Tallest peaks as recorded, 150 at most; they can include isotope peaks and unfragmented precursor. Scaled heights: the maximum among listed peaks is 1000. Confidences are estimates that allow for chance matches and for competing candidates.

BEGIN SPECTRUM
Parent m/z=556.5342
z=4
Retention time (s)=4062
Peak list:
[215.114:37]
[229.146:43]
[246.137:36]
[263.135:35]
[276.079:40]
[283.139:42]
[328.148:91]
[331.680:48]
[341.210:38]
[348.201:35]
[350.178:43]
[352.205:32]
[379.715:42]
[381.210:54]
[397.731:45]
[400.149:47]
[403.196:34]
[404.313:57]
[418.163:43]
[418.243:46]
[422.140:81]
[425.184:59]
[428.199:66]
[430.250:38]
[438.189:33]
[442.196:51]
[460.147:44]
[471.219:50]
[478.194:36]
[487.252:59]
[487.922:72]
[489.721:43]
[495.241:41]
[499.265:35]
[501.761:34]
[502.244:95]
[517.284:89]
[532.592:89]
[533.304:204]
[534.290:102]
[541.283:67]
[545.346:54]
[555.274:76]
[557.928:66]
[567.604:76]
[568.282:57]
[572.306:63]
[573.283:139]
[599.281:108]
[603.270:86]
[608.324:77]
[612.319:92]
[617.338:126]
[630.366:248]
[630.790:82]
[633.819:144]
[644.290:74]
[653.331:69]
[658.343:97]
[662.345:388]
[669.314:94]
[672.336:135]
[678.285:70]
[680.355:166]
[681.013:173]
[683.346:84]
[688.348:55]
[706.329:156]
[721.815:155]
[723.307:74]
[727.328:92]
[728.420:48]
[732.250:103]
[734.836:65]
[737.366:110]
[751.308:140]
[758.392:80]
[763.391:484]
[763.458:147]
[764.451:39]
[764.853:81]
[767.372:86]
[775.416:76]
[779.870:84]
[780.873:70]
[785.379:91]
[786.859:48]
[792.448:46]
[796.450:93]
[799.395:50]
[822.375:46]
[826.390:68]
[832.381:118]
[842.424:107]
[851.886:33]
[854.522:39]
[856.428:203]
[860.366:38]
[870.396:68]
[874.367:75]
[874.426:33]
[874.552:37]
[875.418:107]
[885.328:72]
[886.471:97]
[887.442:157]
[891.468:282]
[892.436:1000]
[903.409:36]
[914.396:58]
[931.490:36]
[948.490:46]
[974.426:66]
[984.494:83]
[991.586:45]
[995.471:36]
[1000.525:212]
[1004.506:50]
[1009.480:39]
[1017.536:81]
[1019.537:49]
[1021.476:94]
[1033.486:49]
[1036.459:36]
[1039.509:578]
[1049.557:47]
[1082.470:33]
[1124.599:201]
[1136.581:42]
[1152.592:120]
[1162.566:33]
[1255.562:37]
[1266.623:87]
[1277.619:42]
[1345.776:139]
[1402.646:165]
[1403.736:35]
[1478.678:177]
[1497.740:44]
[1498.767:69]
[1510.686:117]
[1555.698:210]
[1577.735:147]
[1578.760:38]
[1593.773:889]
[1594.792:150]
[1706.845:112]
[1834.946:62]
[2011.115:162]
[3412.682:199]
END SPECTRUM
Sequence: ALGM(ox)KLPETNLFETEETRK, probability 0.99
Modified residues: oxidation on M4 | Molecular formula: C96H159N25O33S | Theoretical neutral mass: 2222.1253 Da | Error: -7.9 ppm | Explained intensity: 35% | Bond coverage: 11 of 18 | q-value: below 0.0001 | Source protein: Lysine--tRNA ligase (KARS1, Q15046) | Species: Homo sapiens | Precursor neutral mass: 2222.108 Da
Marked peaks:
mz,ion
533.304,y4
662.345,y5
331.680,y5^2+
763.391,y6
892.436,y7
1039.509,y8
1152.592,y9
1266.623,y10
633.819,y10^2+
1593.773,y13
1706.845,y14
1834.946,y15
612.319,y15^3+
680.355,y17^3+
517.284,b5
630.366,b6
874.426,y7-H2O
875.418,y7-NH3
1021.476,y8-H2O
568.282,y9-NH3^2+
499.265,b5-H2O
328.148,internal PET
442.196,internal PETN
555.274,internal PETNL

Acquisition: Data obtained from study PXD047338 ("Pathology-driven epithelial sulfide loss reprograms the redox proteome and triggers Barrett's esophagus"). Taxonomy: Homo sapiens. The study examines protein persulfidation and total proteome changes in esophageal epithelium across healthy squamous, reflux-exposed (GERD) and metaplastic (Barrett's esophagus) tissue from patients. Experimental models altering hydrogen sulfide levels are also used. The sample: material: esophageal biopsy. The sample was digested using trypsin. Spectra from timsTOF Pro 2.